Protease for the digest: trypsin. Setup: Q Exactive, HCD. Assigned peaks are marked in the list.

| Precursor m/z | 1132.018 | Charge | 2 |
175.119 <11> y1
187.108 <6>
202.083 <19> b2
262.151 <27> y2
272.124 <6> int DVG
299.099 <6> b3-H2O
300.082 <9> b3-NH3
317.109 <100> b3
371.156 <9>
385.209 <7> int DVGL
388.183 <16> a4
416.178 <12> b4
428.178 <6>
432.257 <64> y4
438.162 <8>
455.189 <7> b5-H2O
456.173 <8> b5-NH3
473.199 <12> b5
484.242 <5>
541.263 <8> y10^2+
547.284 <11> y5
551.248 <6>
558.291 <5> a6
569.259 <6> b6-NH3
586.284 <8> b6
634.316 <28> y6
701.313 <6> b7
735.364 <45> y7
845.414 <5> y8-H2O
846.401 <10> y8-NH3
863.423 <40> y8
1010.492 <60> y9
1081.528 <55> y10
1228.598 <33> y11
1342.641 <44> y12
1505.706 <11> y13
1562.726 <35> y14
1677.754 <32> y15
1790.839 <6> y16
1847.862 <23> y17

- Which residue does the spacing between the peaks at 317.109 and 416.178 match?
  The separation is 99.069, consistent with valine (V) at residue mass 99.068.

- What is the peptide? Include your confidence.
  SNDVGLDGYNFAFQTSDGISR
How sure: 0.99

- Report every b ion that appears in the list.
  b2, b3, b4, b5, b6 and b7.

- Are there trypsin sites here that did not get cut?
  The peptide contains none.

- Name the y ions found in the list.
  y1, y2, y4, y5, y6, y7, y8, y9, y10, y11, y12, y13, y14, y15, y16 and y17.

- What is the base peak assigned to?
  At m/z 317.109 the ion is b3, which denotes the first 3 residues (SND), charge 1+.